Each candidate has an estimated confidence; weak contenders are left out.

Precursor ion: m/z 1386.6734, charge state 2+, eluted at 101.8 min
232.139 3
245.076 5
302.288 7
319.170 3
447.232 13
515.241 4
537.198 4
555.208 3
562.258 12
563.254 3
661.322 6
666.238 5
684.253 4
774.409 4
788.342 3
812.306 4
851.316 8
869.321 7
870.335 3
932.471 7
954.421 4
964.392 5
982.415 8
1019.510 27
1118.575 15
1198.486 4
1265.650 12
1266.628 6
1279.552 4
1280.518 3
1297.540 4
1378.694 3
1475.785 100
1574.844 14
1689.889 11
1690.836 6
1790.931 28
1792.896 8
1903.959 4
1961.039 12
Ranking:
1. EYFDEQGITDVPLFVSGTLVDQSGR (prob. 99%)
Calculated mass: 2771.3290 Da; Precursor mass error: +1.2 ppm; Backbone bonds with an ion: 18 of 24; From protein: Methionine synthase (MTR, D7FUT0); Observed mass: 2771.332 Da
Identified fragments:
232.139: y2
319.170: y3
447.232: y4
562.258: y5
661.322: y6
774.409: y7
932.471: y9
1019.510: y10
1118.575: y11
1265.650: y12
1475.785: y14
1574.844: y15
1689.889: y16
1790.931: y17
1961.039: y19
555.208: b4
684.253: b5
812.306: b6
869.321: b7
982.415: b8
1198.486: b10
1297.540: b11
537.198: b4-H2O
666.238: b5-H2O
851.316: b7-H2O
964.392: b8-H2O
1279.552: b11-H2O
1280.518: b11-NH3
954.421: a8
245.076: internal-DE

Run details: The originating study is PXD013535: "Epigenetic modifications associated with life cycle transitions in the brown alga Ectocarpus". This one is from Ectocarpus siliculosus. The sample: strain: Ec32; material: histones from isolated nuclei; extract: acid-extracted histones, SDS-PAGE gel band, protease digest. The sample was digested using trypsin. How were the spectra acquired? On Q Exactive HF-X, using HCD.